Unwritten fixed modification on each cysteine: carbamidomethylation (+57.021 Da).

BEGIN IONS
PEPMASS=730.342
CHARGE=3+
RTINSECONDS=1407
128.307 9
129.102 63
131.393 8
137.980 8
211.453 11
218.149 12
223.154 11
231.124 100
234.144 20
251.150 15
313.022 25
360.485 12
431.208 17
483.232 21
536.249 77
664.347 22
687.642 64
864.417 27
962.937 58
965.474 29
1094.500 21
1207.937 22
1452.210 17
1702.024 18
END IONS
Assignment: KHLENEESQETAEKGGGMSK, probability 0.90
Mods: none | Formula: C88H145N27O36S | Bond coverage: 7 of 19 | Protein: Protein FAM170A (FAM170A, A1A519) | Location: 8-27 | Observed mass: 2188.004 Da
Peak labels: 234.14 is y2, 536.25 is y6, 664.35 is y7, 864.42 is y9, 965.47 is y10, 483.23 is y10(2+), 1094.50 is y11, 687.64 is y19(3+), 129.10 is y1-18

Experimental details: organism=Homo sapiens. Proteolysis was carried out with trypsin. The spectra were recorded with HCD fragmentation.